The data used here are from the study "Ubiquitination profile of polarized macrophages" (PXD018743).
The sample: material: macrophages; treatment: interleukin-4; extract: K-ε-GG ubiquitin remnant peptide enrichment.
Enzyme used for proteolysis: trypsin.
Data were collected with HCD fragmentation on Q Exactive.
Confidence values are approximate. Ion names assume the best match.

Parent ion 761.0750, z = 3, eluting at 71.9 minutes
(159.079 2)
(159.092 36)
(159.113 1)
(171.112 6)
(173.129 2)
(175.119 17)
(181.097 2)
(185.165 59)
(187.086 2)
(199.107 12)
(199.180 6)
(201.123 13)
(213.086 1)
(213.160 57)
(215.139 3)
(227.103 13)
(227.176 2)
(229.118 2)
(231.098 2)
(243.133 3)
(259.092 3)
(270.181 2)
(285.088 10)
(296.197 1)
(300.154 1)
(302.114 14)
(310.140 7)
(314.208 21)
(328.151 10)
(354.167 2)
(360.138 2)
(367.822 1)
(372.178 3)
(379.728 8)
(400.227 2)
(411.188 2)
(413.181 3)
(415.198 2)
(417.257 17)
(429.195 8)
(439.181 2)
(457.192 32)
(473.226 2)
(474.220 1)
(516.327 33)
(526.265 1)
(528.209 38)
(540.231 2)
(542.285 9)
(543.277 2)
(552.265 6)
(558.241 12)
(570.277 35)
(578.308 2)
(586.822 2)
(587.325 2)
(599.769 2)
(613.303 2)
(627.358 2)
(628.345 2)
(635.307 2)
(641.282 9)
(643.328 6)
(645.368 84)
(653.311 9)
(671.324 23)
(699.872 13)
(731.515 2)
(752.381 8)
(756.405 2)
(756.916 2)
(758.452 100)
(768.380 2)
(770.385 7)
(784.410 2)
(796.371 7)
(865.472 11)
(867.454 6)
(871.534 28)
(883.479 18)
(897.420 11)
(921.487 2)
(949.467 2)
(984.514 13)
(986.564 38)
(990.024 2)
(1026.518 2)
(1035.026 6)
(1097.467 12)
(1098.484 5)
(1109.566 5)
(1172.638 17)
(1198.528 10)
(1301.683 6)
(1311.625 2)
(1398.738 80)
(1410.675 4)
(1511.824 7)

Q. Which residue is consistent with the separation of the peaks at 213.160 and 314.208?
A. The difference is 101.048, which corresponds to threonine (T), residue mass 101.048.

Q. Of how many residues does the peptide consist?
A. Length: 18 residues.

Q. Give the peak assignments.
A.
175.119 y1+
417.257 y2+
516.327 y3+
645.368 y4+
758.452 y5+
379.728 y5++
871.534 y6+
986.564 y7+
1172.638 y8+
586.822 y8++
1301.683 y9+
1398.738 y10+
699.872 y10++
1511.824 y11+
756.405 y11++
984.514 y15++
1035.026 y16++
213.160 b2+
314.208 b3+
770.385 b7+
883.479 b8+
1109.566 b10+
1410.675 b12+
400.227 y2-NH3+
627.358 y4-H2O+
628.345 y4-NH3+
578.308 y8-NH3++
1026.518 y16-NH3++
296.197 b3-H2O+
752.381 b7-H2O+
865.472 b8-H2O+
185.165 a2+
171.112 int TP-CO
173.129 int VT-CO
181.097 int TP-H2O
199.107 int TP
199.180 int II-CO
201.123 int VT
213.086 int TE-H2O
215.139 int EL-CO
227.103 int PE
227.176 int II
229.118 int DI
231.098 int TE
243.133 int EL
259.092 int EE
300.154 int TPT
302.114 int WD
310.140 int PTE-H2O
328.151 int PTE
354.167 int EEL-H2O
360.138 int TEE
372.178 int EEL
413.181 int PEW
415.198 int WDI
429.195 int TPTE
457.192 int PTEE
473.226 int TEEL
526.265 int LPEW
528.209 int PEWD
570.277 int PTEEL
159.092 immonium W
587.325 y8++ isotope

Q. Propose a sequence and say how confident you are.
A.
  LVTPTEELPEWDIIEVK[+114.0429]R	secure, 99%

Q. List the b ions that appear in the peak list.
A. b2, b3, b7, b8, b10 and b12.

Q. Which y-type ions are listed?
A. y1, y2, y3, y4, y5, y6, y7, y8, y9, y10, y11, y15 and y16.

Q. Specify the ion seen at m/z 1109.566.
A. m/z 1109.566 is due to b10+, that is, the first 10 residues (LVTPTEELPE), charge 1+.